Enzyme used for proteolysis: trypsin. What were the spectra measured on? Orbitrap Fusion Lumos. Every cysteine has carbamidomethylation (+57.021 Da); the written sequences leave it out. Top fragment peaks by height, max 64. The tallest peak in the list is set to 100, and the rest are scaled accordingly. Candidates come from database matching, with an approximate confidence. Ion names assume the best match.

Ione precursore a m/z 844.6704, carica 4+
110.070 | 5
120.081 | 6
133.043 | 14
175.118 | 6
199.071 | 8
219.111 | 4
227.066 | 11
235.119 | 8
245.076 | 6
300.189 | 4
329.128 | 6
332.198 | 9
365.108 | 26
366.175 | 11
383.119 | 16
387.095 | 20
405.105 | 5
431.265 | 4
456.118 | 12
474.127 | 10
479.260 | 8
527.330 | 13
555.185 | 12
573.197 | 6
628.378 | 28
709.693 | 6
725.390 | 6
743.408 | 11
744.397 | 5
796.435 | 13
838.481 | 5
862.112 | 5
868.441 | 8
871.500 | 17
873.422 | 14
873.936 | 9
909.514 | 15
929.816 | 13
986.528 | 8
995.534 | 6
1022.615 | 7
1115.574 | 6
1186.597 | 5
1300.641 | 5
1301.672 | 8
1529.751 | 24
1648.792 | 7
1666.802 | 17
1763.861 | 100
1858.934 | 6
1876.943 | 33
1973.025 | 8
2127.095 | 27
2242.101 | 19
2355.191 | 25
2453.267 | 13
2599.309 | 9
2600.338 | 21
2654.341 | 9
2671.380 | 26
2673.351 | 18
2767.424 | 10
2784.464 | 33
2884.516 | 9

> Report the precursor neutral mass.
(m/z − 1.00728) × 4 = 3374.652 Da.

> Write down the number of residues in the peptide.
30 residues in total.

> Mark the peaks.
mz,ion
110.070,immonium H
120.081,immonium F
133.043,immonium C(cam)
175.118,y1
219.111,AF internal
227.066,b2-H2O
235.119,PH internal
245.076,b2
300.189,SVL internal
332.198,LAF internal
366.175,LDH internal
387.095,b3-H2O
405.105,b3
431.265,VLAF internal
474.127,b4-H2O
479.260,LDHL internal
527.330,y5
573.197,b5-H2O
628.378,y6
709.693,y19 3+
725.390,y7-H2O
743.408,y7
871.500,y8
873.422,y16-H2O 2+
873.936,y16-NH3 2+
986.528,y9
995.534,y18 2+
1115.574,y10
1186.597,y11
1300.641,y12
1529.751,y14
1648.792,y15-H2O
1666.802,y15
1763.861,y16
1858.934,y17-H2O
1876.943,y17
1973.025,y18-NH3
2127.095,y19
2242.101,y20
2355.191,y21
2654.341,y24-H2O
2767.424,y25-H2O
2884.516,y26

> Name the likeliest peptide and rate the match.
EDCSVLAFVLDHLLPHTQNAEDKDTPALAR
How sure: 99%

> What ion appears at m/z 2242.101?
The m/z 2242.101 peak is y20, meaning the last 20 residues (DHLLPHTQNAEDKDTPALAR), charge 1+.

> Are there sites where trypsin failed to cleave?
Cleavage was missed after K23, for a total of 1.

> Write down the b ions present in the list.
b2 and b3.